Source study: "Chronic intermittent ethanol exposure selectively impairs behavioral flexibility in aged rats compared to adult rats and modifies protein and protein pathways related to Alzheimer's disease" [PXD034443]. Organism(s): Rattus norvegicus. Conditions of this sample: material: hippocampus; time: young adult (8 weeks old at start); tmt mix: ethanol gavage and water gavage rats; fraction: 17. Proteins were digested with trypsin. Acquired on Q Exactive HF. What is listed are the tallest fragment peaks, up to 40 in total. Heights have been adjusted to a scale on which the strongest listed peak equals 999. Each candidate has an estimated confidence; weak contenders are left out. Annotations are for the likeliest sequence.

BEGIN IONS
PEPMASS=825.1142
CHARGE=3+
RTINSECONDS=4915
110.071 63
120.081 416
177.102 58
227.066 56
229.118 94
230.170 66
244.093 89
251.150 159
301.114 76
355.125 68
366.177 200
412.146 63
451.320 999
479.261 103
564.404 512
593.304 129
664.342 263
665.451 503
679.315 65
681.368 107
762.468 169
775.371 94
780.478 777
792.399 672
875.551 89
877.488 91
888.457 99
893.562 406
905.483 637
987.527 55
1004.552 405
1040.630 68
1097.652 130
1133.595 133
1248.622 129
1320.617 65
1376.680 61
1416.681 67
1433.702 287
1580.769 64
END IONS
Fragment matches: 110.071 -> immonium H | 120.081 -> immonium F | 229.118 -> internal-DI | 244.093 -> internal-DQ | 251.150 -> b2 | 301.114 -> internal-DQG | 366.177 -> b3 | 451.320 -> y1 | 479.261 -> b4 | 564.404 -> y2 | 593.304 -> b5 | 664.342 -> b6 | 665.451 -> y3 | 762.468 -> y4-H2O | 775.371 -> b7-NH3 | 780.478 -> y4 | 792.399 -> b7 | 875.551 -> y5-H2O | 877.488 -> a8 | 888.457 -> b8-NH3 | 893.562 -> y5 | 905.483 -> b8 | 987.527 -> b9-NH3 | 1004.552 -> b9 | 1040.630 -> y6 | 1097.652 -> y7 | 1133.595 -> b10 | 1248.622 -> b11 | 1376.680 -> b12 | 1416.681 -> b13-NH3 | 1433.702 -> b13 | 1580.769 -> b14
ID: LHDINAQLVEDQGFLDTLK(+304.21), probability 0.99
Formula: C104[13C]7H178N26[15N]2O35; Calculated mass: 2472.3185 Da; Precursor mass error: +0.9 ppm; Share of listed intensity explained: 94%; Bond coverage: 17 of 18; Measured neutral mass: 2472.321 Da